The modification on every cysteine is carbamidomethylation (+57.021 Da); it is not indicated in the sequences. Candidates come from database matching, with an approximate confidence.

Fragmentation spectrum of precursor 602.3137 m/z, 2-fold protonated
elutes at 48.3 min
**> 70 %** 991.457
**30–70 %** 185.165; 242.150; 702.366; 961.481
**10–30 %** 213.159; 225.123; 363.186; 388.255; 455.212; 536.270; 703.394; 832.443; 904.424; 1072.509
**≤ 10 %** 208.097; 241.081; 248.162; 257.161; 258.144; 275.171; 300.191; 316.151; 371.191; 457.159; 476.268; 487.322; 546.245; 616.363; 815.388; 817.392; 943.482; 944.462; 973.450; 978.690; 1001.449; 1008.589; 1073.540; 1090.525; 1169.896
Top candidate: LQEESEVLQK selected as M+1, 90%
Modified residues: none | Elemental formula: C51H87N13O20 | Theoretical neutral mass: 1201.6190 Da | Explained intensity: 58% | Bonds covered: 7 of 9 | Source protein: Queuine tRNA-ribosyltransferase accessory subunit 2 (QTRT2, Q9H974) | Protein positions: 177-186 | Taxon: Homo sapiens | Observed mass: 1202.613 Da (M+1 peak)
Fragment matches:
275.171,y2
388.255,y3
487.322,y4
616.363,y5
703.394,y6
832.443,y7
961.481,y8
242.150,b2
371.191,b3
815.388,b7
257.161,y2-H2O
258.144,y2-NH3
943.482,y8-H2O
944.462,y8-NH3
1072.509,y9-NH3
536.270,y9-H2O++
225.123,b2-NH3
185.165,internal VL-CO
213.159,internal VL
316.151,internal SEV

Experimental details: The analysed material came from Homo sapiens. Experimental condition: run type: fraction series; material: cell lysate tryptic digest; method: 2D SCX-RP UHPLC-MS/MS, long gradients; fraction: SCX 10 mM salt step. Enzymatic digestion was performed using trypsin. The spectra were recorded with HCD fragmentation.